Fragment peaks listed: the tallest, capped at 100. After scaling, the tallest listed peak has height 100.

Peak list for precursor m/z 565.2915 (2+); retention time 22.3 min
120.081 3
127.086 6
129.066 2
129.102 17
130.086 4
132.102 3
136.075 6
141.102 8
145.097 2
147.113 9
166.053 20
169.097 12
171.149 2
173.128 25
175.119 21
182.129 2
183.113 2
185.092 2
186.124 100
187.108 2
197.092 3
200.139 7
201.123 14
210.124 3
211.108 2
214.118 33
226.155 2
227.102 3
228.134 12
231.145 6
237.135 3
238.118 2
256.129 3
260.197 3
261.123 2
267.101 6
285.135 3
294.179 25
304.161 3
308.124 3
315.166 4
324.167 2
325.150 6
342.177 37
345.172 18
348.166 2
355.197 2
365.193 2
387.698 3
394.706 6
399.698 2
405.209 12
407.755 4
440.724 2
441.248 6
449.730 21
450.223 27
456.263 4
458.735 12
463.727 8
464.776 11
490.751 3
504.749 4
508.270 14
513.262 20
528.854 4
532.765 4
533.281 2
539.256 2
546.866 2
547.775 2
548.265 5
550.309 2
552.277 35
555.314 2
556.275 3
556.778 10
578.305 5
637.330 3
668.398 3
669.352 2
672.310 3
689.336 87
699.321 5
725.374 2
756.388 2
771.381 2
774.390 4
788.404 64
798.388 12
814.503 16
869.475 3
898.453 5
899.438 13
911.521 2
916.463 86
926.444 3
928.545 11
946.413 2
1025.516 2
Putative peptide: NVQVHFTER, probability 99%
Theoretical neutral mass: 1128.5676 Da; Mass error: +0.7 ppm; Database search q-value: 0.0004; Protein: Calcyclin-binding protein (CACYBP, Q9HB71); Residues: 103-111; Measured neutral mass: 1128.568 Da; Order not fixed by the main ion series: none
Ions assigned: y1 (175.119), y2 (304.161), y3 (405.209), y4 (552.277), y5 (689.336), y5^2+ (345.172), y6 (788.404), y6^2+ (394.706), y7 (916.463), y7^2+ (458.735), y8^2+ (508.270), b2 (214.118), b3 (342.177), b4 (441.248), b5 (578.305), b6 (725.374), y5-NH3 (672.310), y6-NH3 (771.381), y7-H2O (898.453), y7-NH3 (899.438), y7-H2O^2+ (449.730), y7-NH3^2+ (450.223), b2-NH3 (197.092), b3-H2O (324.167), b3-NH3 (325.150), a2 (186.124), a5 (550.309), precursor-NH3^2+ (556.778), internal-VQ-CO (200.139), internal-VQ (228.134), internal-VH (237.135), internal-HF (285.135), internal-QVH (365.193), F immonium (120.081)

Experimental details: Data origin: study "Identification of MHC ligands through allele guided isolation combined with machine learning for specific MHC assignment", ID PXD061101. Origin (species): Homo sapiens. Conditions of this sample: strain: LP-1; material: cell line MHC class I immunopeptides; extract: sequential acetonitrile elution (mix). Data were acquired on peptides that had not been treated with a protease. Instrument: Q Exactive (fragmentation by HCD).